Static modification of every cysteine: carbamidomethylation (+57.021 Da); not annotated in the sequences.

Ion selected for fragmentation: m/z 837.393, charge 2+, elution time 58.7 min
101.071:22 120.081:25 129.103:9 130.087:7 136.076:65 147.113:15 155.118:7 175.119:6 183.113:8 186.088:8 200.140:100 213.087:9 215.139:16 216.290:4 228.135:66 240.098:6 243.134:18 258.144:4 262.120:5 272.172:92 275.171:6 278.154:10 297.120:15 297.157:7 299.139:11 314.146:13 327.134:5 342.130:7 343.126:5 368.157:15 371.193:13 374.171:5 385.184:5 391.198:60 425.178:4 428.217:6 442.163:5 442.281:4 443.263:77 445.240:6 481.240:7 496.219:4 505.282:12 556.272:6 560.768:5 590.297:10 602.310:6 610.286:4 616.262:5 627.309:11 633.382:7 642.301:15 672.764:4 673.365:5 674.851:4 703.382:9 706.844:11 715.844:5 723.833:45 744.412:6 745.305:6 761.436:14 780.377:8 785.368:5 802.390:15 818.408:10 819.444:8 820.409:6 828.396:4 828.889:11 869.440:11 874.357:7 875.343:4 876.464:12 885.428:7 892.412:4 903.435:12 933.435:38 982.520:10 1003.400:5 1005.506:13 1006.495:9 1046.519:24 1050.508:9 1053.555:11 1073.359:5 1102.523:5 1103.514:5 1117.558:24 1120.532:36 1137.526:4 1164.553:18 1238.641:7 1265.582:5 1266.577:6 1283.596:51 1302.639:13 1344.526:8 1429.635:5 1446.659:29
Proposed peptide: NLYYDEDQKLNMK, probability 0.99
Chemical formula: C73H112N18O25S | Calculated mass: 1672.7767 Da | Intensity explained: 47% | Observed mass: 1672.771 Da
Interpreted peaks: 101.07: Imm-Q, 129.10: y1-H2O+, 130.09: y1-NH3+, 136.08: Imm-Y, 147.11: y1+, 200.14: a2+, 228.14: b2+, 278.15: y2+, 299.14: int YY-CO, 327.13: int YY, 374.17: b3-NH3+, 391.20: b3+, 442.16: int YYD, 505.28: y4+, 560.77: y9++, 633.38: y5+, 642.30: y10++, 723.83: y11++, 744.41: y6-NH3+, 761.44: y6+, 780.38: y12++, 828.40: precursor-H2O++, 828.89: precursor-NH3++, 876.46: y7+, 1005.51: y8+, 1102.52: y9-H2O+, 1103.51: y9-NH3+, 1120.53: y9+, 1265.58: b10-NH3+, 1266.58: y10-NH3+, 1283.60: y10+, 1429.64: y11-NH3+, 1446.66: y11+
Likely interfering peptide: LEQGQAIDDLM(ox)PAQK, charge 2, m/z 836.91; its peaks: 243.13: b2+, 275.17: y2+, 371.19: b3+, 428.22: b4+, 443.26: y4+, 556.27: b5+, 590.30: y5+, 627.31: b6+, 703.38: y6+, 818.41: y7+, 933.44: y8+, 1046.52: y9+, 1117.56: y10+, 1302.64: y12+

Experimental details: The biological source of the sample is Mus musculus. Protein cleavage by trypsin. The mass spectrometer used was Q Exactive HF-X, with HCD as the fragmentation method.